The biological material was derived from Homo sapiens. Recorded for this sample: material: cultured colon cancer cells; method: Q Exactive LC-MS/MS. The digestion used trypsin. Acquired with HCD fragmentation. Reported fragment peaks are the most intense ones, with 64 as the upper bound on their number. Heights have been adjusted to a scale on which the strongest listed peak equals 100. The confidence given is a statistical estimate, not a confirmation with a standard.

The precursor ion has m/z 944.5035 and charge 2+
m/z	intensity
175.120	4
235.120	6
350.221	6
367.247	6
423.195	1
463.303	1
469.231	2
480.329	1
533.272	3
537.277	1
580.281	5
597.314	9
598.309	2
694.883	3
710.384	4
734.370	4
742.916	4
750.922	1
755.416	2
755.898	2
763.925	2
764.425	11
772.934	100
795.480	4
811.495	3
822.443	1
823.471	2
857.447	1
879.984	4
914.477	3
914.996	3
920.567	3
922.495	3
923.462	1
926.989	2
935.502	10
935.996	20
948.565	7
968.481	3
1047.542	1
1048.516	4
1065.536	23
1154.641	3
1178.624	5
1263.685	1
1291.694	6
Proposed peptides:
* EVDPLRIPPHHPHTSR: almost certain, 99%
Modifications: none
Formula: C83H130N28O23
Theoretical neutral mass: 1886.9864 Da
Share of listed intensity explained: 83%
Bonds covered: 9 of 15
Source protein: Proteasome inhibitor PI31 subunit (PSMF1, Q92530)
Protein's organism: Homo sapiens
Precursor neutral mass: 1886.992 Da
Fragment assignments: y1 175.120; internal-PH 235.120; internal-PLR 367.247; internal-PPHH 469.231; internal-PLRI 480.329; y9^2 533.272; y5-NH3 580.281; y5 597.314; b12^2 694.883; b6 710.384; y6 734.370; y13-H2O^2 763.925; y13-NH3^2 764.425; y13^2 772.934; a7 795.480; b7 823.471; b15^2 857.447; y15^2 879.984; parent-H2O^2 935.502; parent-NH3^2 935.996; y8 968.481; y9-NH3 1048.516; y9 1065.536; b10 1154.641; y10 1178.624; b11 1291.694